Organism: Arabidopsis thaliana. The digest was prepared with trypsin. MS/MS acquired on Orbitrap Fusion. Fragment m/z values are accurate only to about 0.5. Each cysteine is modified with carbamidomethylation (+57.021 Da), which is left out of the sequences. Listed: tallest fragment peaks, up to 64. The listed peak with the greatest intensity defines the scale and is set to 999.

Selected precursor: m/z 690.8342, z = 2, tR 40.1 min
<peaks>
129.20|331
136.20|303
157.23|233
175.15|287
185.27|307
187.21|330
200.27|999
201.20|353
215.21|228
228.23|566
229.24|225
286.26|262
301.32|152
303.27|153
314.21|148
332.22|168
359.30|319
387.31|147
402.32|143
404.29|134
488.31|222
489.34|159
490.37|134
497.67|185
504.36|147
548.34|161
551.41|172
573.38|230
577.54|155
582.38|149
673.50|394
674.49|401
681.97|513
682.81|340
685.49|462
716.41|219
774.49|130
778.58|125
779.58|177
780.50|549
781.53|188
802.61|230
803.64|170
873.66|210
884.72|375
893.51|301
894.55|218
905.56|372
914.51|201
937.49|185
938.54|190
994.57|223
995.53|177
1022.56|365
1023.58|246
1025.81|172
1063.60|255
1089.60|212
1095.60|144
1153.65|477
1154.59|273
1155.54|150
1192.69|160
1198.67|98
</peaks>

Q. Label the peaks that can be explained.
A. 175.15 y1; 303.27 y3; 404.29 y4; 551.41 y5; 780.50 y7; 893.51 y8; 1022.56 y9; 1153.65 y10; 577.54 y10^2; 228.23 b2; 359.30 b3; 488.31 b4; 157.23 y1-H2O; 286.26 y3-NH3; 387.31 y4-NH3; 200.27 a2; 573.38 a5; 681.97 precursor-H2O^2; 781.53 y7 iso1; 894.55 y8 iso1; 1023.58 y9 iso1; 1154.59 y10 iso1

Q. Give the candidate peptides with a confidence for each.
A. NIMEITQM[+15.9949]TGAR (secure)

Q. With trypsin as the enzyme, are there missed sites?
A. Count: 0.

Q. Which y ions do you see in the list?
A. y1, y3, y4, y5, y7, y8, y9 and y10.

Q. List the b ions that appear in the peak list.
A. b2, b3 and b4.

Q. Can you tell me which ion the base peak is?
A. The peak at m/z 200.27 is the ion a2, which here means the first 2 residues (NI), charge 1+, minus CO.